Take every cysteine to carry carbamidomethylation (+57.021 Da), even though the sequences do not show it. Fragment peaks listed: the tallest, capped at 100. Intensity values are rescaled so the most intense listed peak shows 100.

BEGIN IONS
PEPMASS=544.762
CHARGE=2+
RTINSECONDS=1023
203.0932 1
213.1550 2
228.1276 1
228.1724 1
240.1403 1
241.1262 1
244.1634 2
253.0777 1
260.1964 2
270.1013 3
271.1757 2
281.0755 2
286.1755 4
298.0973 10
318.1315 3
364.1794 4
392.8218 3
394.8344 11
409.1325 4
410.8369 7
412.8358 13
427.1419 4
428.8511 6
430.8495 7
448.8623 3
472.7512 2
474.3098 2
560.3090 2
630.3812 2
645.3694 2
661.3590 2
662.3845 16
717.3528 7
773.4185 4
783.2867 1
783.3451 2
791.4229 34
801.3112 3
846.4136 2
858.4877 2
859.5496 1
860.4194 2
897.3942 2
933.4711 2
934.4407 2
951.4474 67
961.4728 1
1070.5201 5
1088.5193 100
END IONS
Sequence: HCESTSVIR
Reliability: 99%
PTMs: only the fixed ones; Matched intensity: 70%; Bonds covered: 5 of 8; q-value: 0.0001; Measured neutral mass: 1087.509 Da
Fragment annotation:
- y4, 474.31
- y6, 662.38
- y7, 791.42
- y8, 951.45
- b2, 298.10
- b3, 427.14
- b7, 801.31
- y2-NH3, 271.18
- y6-NH3, 645.37
- y7-H2O, 773.42
- y8-NH3, 934.44
- b3-H2O, 409.13
- a2, 270.10
- precursor, 1088.52
- int. EST, 318.13

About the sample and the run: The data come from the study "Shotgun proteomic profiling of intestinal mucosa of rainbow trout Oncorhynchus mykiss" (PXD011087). Source organism: Oncorhynchus mykiss. Recorded for this sample: material: posterior intestinal mucosa; treatment: mock exposure (sterile tryptic soya broth); time: 3 days post exposure; extract: FASP tryptic digest. Proteins were cut into peptides with trypsin. The mass spectrometer used for acquisition was TripleTOF 5600.